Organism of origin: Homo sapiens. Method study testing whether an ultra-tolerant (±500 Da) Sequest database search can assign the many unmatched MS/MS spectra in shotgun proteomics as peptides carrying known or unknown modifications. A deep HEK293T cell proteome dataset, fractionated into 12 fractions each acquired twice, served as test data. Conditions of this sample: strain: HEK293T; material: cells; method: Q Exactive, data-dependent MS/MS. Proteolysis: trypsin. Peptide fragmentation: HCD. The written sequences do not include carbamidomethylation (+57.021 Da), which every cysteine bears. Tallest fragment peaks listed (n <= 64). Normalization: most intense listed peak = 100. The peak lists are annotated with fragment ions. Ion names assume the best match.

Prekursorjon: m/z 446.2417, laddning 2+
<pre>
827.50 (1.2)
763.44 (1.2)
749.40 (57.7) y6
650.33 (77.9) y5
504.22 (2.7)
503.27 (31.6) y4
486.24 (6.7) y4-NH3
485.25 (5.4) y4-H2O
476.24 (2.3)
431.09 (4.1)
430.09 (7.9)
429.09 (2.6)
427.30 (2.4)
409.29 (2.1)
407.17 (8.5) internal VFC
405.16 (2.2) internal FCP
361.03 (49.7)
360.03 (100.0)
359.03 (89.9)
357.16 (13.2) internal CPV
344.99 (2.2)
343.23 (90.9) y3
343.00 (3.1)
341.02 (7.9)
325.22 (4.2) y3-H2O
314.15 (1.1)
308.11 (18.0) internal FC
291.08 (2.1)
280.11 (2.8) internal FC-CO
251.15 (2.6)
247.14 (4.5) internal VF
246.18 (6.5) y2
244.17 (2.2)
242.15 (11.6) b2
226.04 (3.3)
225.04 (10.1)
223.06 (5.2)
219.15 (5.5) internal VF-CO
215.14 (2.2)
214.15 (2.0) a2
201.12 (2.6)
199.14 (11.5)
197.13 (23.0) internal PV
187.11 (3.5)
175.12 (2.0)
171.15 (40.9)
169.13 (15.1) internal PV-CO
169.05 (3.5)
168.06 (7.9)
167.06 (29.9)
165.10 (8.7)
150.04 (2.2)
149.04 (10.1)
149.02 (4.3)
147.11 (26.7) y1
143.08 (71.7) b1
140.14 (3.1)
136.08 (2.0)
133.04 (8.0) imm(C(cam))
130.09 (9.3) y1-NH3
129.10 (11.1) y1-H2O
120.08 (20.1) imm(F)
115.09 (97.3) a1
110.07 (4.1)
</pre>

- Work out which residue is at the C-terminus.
  K (lysine).

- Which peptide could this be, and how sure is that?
  [Carbamyl]-VVFCPVK, 99%

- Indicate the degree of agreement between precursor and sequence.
  From the calculated m/z, 446.2415, an error of +0.5 ppm follows.

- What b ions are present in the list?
  b1 and b2.

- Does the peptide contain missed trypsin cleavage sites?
  There are none.

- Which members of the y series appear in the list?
  y1, y2, y3, y4, y5 and y6.